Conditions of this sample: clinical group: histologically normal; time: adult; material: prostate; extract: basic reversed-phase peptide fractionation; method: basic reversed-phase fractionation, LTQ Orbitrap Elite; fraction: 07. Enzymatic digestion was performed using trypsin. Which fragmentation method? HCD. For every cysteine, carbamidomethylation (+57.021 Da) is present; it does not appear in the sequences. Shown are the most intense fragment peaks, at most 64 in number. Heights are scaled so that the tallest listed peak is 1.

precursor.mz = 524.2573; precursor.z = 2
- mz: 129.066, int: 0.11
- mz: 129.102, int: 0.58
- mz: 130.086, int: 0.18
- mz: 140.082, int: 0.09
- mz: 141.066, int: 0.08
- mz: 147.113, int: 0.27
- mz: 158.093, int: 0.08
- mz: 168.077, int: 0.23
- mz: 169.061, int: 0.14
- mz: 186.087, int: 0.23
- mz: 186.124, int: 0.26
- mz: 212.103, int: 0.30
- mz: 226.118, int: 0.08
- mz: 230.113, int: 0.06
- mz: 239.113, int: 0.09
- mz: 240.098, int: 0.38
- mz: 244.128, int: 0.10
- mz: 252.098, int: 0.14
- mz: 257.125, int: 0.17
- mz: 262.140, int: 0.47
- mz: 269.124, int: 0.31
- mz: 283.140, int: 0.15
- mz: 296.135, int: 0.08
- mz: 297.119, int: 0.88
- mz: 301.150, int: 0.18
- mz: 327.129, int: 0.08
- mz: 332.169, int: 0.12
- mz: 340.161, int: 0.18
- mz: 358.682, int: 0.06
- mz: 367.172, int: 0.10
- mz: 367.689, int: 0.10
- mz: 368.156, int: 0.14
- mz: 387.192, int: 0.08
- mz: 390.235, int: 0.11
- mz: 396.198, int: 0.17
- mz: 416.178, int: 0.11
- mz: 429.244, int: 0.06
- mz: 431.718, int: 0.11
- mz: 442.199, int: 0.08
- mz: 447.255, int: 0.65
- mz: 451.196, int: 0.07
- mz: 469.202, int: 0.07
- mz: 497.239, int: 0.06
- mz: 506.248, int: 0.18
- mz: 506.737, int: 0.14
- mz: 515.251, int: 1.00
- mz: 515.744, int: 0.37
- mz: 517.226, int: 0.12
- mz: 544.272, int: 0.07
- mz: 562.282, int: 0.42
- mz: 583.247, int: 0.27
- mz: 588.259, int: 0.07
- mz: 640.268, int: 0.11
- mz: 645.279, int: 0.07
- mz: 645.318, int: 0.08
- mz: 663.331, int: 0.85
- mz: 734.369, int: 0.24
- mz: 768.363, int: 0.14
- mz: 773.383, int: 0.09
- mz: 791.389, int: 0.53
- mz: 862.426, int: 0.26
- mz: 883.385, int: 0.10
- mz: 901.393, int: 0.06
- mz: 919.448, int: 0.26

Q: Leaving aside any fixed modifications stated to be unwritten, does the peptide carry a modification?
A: Yes, deamidation on N7.

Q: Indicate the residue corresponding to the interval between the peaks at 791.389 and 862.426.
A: Here the gap is 71.037, a match for alanine (A) with its residue mass of 71.037.

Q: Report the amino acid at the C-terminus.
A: Lysine, written K.

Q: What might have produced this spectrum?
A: QGAGATN(deam)GKDK (confidence 99%)

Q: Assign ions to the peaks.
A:
- GA internal, 129.066
- y_1-H2O, 129.102
- y_1-NH3, 130.086
- y_1, 147.113
- a_2, 158.093
- b_2-H2O, 168.077
- b_2-NH3, 169.061
- b_2, 186.087
- GK internal, 186.124
- GAT-H2O internal, 212.103
- GAT internal, 230.113
- b_3-H2O, 239.113
- b_3-NH3, 240.098
- y_2-H2O, 244.128
- b_3, 257.125
- y_2, 262.140
- b_4-H2O, 296.135
- b_4-NH3, 297.119
- N(deam)GK internal, 301.150
- y_6++, 332.169
- y_7-H2O++, 358.682
- b_5-H2O, 367.172
- y_7++, 367.689
- b_5-NH3, 368.156
- y_8-H2O++, 387.192
- y_3, 390.235
- y_8++, 396.198
- N(deam)GKD internal, 416.178
- y_4-H2O, 429.244
- y_9++, 431.718
- b_10-H2O++, 442.199
- y_4, 447.255
- b_6-NH3, 469.202
- p-H2O++, 515.251
- p-NH3++, 515.744
- y_5-H2O, 544.272
- y_5, 562.282
- b_7-H2O, 583.247
- b_8-H2O, 640.268
- y_6-H2O, 645.318
- y_6, 663.331
- y_7, 734.369
- b_9-H2O, 768.363
- y_8-H2O, 773.383
- y_8, 791.389
- y_9, 862.426
- b_10-H2O, 883.385
- b_10, 901.393
- y_10, 919.448

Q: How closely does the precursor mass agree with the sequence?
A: The calculated m/z comes out at 524.2569, for an error of +0.8 ppm.

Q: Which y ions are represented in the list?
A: y1, y2, y3, y4, y5, y6, y7, y8, y9 and y10.